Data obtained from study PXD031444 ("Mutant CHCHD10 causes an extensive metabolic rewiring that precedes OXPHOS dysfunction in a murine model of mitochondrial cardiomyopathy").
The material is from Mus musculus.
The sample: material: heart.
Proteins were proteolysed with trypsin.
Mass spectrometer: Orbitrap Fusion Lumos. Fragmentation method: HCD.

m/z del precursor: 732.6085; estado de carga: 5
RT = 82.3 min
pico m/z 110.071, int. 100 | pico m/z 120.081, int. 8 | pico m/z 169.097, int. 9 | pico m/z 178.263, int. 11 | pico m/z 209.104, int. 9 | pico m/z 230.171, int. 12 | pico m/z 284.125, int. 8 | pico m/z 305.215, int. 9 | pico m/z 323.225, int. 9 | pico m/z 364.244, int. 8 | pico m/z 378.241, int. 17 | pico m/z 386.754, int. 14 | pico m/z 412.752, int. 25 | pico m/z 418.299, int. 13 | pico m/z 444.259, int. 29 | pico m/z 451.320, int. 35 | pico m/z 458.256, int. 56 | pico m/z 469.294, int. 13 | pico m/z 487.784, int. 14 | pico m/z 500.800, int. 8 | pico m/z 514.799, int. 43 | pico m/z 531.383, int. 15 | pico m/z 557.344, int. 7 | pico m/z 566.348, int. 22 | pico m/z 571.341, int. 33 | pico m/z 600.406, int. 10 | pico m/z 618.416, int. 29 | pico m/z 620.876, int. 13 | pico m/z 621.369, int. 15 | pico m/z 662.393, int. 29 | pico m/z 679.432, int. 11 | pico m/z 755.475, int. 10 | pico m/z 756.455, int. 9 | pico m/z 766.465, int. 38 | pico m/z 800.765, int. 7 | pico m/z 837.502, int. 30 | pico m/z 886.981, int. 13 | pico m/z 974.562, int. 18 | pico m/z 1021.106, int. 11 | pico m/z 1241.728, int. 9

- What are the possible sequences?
  (tmtpro)-LLSHC(cam)LLVTLASHHPADFTPAVHASLDK(tmtpro), 99%

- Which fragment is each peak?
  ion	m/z
y1	451.32
y2	566.35
y3	679.43
y4	766.47
y5	837.50
y6	974.56
y6^2+	487.78
y9	1241.73
y9^2+	621.37
y14^2+	886.98
b1	418.30
b2	531.38
b3	618.42
b4	755.48
b4^2+	378.24
b5^2+	458.26
b6^2+	514.80
b7^2+	571.34
b8^2+	620.88
b3-18	600.41
int PA	169.10
int HA	209.10
int PAD	284.13
H immonium	110.07
F immonium	120.08
intact tag	305.22